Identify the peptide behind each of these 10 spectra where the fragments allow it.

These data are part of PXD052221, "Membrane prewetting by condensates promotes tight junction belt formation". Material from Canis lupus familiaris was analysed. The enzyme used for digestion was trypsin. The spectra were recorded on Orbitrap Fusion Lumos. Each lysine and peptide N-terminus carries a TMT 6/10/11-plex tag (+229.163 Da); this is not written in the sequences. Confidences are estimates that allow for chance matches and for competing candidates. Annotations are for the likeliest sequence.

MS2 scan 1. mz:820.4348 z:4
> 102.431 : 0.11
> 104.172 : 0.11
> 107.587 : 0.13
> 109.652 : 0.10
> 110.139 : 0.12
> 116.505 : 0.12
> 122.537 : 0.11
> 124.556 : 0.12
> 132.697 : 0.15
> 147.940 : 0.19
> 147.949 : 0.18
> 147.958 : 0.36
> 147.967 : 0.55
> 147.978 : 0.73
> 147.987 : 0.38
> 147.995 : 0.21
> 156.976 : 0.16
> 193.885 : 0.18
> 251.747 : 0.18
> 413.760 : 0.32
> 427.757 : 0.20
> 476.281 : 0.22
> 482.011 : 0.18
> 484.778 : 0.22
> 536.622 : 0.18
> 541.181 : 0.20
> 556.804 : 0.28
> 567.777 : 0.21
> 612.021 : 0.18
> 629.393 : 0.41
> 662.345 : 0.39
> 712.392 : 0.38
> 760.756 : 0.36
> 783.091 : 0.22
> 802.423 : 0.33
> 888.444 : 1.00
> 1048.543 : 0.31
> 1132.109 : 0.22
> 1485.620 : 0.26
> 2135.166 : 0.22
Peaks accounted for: y4 = 476.28 | y6 +AD = 662.35 | y8 +PE = 888.44 | y17++ = 1048.54 | b4 = 629.39 | b6++ +PQ = 427.76 | b7++ +N = 484.78 | b9++ +SG = 556.80 | b17 = 2135.17 | b17+++ = 712.39 | b18++ +Q = 1132.11
Assignment: RGSVPQNSGAPKPGVEDQQPEADLTSR
Chance of being right: 0.90
Matched intensity: 37%

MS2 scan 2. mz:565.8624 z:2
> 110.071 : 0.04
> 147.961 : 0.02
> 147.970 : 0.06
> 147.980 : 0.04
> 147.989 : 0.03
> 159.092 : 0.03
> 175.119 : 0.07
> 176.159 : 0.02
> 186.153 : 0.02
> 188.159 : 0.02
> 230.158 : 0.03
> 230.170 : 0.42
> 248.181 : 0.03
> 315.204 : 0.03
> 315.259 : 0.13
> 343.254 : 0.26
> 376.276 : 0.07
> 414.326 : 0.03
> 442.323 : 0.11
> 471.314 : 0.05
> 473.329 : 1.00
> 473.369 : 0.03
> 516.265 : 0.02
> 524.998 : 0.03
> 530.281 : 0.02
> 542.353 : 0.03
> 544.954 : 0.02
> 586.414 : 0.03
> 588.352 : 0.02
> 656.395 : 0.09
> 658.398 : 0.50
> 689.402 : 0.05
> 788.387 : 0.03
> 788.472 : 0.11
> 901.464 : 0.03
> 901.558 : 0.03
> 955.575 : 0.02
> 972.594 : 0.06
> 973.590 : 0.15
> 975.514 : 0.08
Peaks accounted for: no assignments
Assignment: no reliable match

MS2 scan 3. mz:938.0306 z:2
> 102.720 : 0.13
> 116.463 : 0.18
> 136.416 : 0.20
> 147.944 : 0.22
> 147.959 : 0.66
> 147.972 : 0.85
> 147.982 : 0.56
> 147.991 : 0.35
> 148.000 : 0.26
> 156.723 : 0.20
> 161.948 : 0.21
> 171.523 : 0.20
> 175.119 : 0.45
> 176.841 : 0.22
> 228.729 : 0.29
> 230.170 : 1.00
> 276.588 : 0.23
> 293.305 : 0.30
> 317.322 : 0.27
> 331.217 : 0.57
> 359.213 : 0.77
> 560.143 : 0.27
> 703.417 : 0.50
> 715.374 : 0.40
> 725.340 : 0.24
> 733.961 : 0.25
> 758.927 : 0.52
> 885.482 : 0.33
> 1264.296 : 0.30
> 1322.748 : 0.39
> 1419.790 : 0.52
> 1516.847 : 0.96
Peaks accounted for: y1 +R = 175.12 | y7 = 715.37 | y9 +AV = 885.48 | y14 = 1322.75 | y15 +P = 1419.79 | y16 +P = 1516.85 | y16++ = 758.93 | b1 +E = 359.21 | a1 = 331.22 | whole tag = 230.17
Assignment: EPPGGPLLAVPAASVDR
Chance of being right: 0.90
Matched intensity: 46%

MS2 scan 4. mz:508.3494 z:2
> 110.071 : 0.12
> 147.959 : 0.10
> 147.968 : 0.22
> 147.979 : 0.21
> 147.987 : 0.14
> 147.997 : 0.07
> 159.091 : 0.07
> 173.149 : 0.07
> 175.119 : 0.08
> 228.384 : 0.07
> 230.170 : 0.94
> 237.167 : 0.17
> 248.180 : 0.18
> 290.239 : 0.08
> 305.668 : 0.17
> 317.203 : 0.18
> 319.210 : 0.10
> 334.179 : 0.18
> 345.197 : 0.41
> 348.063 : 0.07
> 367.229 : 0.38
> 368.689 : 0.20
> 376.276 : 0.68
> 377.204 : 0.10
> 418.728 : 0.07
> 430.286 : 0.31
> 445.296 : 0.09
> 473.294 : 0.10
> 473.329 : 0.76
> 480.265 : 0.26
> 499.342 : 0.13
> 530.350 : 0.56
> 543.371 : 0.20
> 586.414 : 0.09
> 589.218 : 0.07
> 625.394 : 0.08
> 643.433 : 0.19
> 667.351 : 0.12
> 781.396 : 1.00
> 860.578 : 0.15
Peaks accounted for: no assignments
Assignment: no confident match

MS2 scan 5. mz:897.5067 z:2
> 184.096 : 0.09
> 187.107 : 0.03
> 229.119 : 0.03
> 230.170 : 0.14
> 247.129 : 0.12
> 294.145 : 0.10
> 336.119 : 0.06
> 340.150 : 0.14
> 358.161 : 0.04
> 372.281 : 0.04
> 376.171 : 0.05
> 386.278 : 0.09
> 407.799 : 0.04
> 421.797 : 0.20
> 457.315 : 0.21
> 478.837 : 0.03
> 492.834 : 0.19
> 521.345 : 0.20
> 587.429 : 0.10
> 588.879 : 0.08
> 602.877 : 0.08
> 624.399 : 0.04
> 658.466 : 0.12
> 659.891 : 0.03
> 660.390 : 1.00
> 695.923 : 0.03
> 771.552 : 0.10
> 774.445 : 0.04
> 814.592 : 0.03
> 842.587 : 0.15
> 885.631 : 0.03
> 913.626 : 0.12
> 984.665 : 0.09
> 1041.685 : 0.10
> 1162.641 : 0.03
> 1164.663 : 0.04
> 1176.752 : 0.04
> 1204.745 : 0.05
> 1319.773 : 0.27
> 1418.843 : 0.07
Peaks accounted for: no assignments
Assignment: unknown

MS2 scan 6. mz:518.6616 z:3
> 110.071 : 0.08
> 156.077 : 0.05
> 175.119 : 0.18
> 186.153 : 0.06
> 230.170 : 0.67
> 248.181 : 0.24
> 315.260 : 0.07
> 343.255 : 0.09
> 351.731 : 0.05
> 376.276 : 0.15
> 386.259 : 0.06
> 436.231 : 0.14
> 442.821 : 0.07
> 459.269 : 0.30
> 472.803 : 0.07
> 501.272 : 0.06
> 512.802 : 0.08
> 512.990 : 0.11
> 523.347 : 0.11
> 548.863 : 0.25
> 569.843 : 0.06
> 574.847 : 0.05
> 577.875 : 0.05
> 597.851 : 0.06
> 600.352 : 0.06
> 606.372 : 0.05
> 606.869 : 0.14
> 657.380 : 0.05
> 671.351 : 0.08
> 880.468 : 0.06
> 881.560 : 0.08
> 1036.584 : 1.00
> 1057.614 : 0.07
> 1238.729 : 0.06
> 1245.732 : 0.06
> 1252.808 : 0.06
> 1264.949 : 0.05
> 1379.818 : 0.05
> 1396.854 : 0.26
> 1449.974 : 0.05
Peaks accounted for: no assignments
Assignment: none found

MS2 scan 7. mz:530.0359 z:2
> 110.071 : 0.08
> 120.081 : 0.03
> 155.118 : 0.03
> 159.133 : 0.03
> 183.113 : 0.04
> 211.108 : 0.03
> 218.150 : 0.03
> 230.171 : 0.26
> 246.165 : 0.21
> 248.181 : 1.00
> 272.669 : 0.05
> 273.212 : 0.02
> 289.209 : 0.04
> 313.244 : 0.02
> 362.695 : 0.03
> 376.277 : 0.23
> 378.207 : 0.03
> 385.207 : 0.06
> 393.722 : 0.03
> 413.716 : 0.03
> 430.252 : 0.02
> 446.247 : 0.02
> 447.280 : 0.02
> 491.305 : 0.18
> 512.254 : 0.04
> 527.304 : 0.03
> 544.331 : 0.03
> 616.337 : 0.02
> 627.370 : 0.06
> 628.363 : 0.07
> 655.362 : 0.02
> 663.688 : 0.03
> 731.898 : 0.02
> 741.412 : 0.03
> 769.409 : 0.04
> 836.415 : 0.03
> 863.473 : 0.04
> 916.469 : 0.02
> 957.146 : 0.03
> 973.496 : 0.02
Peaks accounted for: no assignments
Assignment: no peptide assigned

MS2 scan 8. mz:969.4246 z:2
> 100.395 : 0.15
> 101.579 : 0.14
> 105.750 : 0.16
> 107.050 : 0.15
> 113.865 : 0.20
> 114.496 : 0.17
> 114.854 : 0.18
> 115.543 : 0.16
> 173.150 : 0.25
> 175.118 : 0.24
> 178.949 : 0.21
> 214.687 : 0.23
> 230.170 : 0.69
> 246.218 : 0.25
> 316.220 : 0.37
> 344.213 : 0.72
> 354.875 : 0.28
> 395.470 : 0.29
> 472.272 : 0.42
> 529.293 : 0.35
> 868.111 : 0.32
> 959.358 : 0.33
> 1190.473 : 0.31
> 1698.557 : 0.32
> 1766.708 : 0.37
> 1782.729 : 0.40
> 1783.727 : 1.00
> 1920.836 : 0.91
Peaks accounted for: no assignments
Assignment: none found

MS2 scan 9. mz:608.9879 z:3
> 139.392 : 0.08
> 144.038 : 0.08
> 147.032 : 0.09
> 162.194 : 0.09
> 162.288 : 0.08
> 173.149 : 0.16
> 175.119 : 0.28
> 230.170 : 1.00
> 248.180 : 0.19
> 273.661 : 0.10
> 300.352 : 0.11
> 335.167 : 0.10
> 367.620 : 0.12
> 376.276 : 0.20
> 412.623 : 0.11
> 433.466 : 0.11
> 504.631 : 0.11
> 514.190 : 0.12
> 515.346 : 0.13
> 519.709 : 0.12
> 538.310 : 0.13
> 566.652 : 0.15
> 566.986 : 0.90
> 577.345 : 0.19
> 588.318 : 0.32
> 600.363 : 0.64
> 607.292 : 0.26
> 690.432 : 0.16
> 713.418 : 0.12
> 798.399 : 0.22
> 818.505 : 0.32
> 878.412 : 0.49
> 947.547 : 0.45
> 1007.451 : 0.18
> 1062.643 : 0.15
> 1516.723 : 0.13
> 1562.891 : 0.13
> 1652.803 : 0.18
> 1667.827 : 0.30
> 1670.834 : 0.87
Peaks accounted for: no assignments
Assignment: no peptide assigned

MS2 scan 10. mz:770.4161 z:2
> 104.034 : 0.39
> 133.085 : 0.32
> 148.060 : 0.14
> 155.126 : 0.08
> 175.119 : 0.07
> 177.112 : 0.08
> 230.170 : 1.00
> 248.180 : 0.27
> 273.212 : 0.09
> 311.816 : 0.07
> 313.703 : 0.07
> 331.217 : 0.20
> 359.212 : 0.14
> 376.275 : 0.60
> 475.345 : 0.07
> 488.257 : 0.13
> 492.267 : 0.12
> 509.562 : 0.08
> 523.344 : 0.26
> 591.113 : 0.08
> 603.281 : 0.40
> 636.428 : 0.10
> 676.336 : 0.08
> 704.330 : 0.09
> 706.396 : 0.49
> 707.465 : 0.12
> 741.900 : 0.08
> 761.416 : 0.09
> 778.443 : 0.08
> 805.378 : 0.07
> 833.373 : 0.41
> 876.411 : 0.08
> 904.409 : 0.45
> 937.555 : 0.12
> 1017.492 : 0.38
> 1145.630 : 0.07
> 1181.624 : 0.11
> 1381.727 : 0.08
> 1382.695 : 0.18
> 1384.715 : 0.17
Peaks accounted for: y1 +K = 376.28 | y2 +F = 523.34 | y3 +I = 636.43 | y4 +A = 707.47 | y6 +TE = 937.56 | y8 +ED = 1181.62 | b1 +E = 359.21 | b2 +E = 488.26 | b3 +D = 603.28 | b4 +T = 704.33 | b5 +E = 833.37 | b6 +A = 904.41 | b7 +I = 1017.49 | a1 = 331.22 | a4 = 676.34 | a5 = 805.38 | a6 = 876.41 | precursor-H2O++ = 761.42 | whole tag = 230.17
Assignment: EEDTEAIFK
Chance of being right: 0.98
Matched intensity: 61%